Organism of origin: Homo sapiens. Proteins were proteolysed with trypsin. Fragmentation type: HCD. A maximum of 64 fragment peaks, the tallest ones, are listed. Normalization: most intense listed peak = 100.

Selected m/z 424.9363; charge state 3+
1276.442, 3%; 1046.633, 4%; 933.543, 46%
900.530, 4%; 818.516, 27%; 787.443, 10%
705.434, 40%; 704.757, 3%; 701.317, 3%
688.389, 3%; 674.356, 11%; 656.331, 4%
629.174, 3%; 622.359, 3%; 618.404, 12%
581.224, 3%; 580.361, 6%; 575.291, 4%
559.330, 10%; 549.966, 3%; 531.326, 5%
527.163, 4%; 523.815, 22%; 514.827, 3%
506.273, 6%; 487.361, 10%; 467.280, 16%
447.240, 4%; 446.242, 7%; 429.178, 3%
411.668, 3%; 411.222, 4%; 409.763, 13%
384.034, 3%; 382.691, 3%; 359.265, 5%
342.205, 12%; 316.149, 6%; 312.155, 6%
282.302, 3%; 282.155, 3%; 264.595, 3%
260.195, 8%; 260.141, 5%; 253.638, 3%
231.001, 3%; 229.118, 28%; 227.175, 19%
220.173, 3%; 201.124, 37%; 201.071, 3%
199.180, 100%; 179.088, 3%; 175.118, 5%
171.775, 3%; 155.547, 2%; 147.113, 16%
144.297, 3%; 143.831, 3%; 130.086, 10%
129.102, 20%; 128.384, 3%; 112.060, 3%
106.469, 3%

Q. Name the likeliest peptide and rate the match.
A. LILDLSMKVLK
Certainty: confident, 99%

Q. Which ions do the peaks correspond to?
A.
129.102	y1-18
130.086	y1-17
147.113	y1
199.180	a2
201.124	LS internal
227.175	b2
229.118	LD internal
260.141	MK internal
260.195	y2
316.149	DLS internal
342.205	ILD internal
359.265	y3
409.763	y7^2+
446.242	SMKV internal
467.280	y8^2+
487.361	y4
523.815	y9^2+
580.361	y10^2+
618.404	y5
705.434	y6
818.516	y7
933.543	y8
1046.633	y9

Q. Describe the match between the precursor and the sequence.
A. theoretical_mz=424.9368; error=-1.3 ppm.